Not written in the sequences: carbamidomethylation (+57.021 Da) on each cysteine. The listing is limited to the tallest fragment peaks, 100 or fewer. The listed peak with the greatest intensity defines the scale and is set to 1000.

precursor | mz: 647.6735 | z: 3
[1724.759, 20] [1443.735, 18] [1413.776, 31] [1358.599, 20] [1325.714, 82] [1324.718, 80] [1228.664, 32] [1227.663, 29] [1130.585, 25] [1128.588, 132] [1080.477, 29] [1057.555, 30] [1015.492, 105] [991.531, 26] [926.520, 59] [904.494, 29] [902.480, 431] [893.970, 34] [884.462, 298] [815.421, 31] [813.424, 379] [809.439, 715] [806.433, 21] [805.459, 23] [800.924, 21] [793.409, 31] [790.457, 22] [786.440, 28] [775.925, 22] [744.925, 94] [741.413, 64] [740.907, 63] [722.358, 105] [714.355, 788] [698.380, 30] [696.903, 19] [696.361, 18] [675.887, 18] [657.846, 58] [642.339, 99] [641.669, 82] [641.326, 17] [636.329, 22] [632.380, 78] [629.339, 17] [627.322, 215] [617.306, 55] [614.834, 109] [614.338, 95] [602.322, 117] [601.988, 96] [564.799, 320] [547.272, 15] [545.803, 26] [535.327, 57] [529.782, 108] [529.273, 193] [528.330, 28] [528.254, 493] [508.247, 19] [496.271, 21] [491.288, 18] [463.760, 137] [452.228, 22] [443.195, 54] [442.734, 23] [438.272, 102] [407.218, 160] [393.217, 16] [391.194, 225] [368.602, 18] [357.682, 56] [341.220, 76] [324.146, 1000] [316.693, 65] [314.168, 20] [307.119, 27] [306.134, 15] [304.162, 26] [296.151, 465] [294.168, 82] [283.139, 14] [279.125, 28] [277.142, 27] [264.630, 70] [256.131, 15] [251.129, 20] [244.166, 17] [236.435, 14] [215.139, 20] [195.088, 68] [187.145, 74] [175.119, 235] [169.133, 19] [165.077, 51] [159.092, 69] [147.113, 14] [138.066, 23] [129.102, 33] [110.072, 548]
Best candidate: HWHRPVLMAVSVHSER
Confidence in the match: very high, 99%
Chemical formula: C86H133N29O21S
Monoisotopic mass: 1939.9952 Da
Precursor mass error: +1.8 ppm
Explained intensity: 82%
Cleavages seen: 15 of 15
Protein: Epithelial sodium channel subunit delta (SCNN1D, P51172)
Position in protein: 274-289
Species: Homo sapiens
Order not shown by the fragments: none
What each peak is: 110.072 imm(H), 159.092 imm(W), 175.119 y(1), 264.630 y(4)^2+, 294.168 internal HR, 296.151 a(2), 304.162 y(2), 306.134 b(2)-H2O, 314.168 y(5)^2+, 324.146 b(2), 357.682 b(5)^2+, 391.194 y(3), 407.218 b(6)^2+, 442.734 y(8)^2+, 443.195 b(3)-H2O, 463.760 b(7)^2+, 508.247 y(9)^2+, 528.254 y(4), 529.273 b(8)^2+, 564.799 b(9)^2+, 601.988 y(15)^3+, 602.322 y(15)^3+ isotope, 614.338 b(10)^2+, 614.834 b(10)^2+ isotope, 617.306 b(4), 627.322 y(5), 641.669 prec-H2O^3+, 657.846 b(11)^2+, 696.361 b(5)-H2O, 698.380 b(12)-H2O^2+, 714.355 b(5), 740.907 y(13)^2+, 741.413 y(13)^2+ isotope, 775.925 b(13)^2+, 800.924 y(14)-NH3^2+, 809.439 y(14)^2+, 813.424 b(6), 884.462 y(8), 893.970 y(15)-NH3^2+, 902.480 y(15)^2+, 926.520 b(7), 1015.492 y(9), 1057.555 b(8), 1128.588 b(9), 1227.663 b(10), 1228.664 b(10) isotope, 1324.718 y(12), 1325.714 y(12) isotope, 1413.776 b(12)

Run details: Derived from Homo sapiens. Digested with trypsin. The peptide ions were fragmented by HCD.